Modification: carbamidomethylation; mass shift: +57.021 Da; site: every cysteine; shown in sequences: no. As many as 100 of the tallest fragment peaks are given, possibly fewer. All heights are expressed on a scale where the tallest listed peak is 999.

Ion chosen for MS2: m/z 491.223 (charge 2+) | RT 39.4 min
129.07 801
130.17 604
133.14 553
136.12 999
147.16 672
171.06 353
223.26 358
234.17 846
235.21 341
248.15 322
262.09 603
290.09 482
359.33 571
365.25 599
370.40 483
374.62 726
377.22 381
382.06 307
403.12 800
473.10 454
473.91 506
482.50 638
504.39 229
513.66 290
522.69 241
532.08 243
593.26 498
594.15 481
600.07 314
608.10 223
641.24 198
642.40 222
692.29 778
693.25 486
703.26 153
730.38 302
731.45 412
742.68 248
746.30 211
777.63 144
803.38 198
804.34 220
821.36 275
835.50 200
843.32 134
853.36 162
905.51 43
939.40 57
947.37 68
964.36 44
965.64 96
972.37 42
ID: CEVDIMSK (0.99)
Modifications: only the fixed ones | Share of listed intensity explained: 38% | Bond coverage: 6 of 7 | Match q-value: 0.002 | Neutral mass: 980.431 Da | Residues whose order the peaks leave open: D4-I5
Peaks accounted for:
  147.16 y1
  234.17 y2
  365.25 y3
  593.26 y5
  692.29 y6
  821.36 y7
  290.09 b2
  835.50 b7
  129.07 y1-H2O
  803.38 y7-H2O
  804.34 y7-NH3
  133.14 a1
  262.09 a2
  482.50 prec-H2O^2

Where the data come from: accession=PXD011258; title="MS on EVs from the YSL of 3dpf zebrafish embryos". Species sampled: Danio rerio. Enzyme used for proteolysis: trypsin. Instrument: LTQ Orbitrap, HCD. MS2 resolution: low (0.5 m/z tolerance).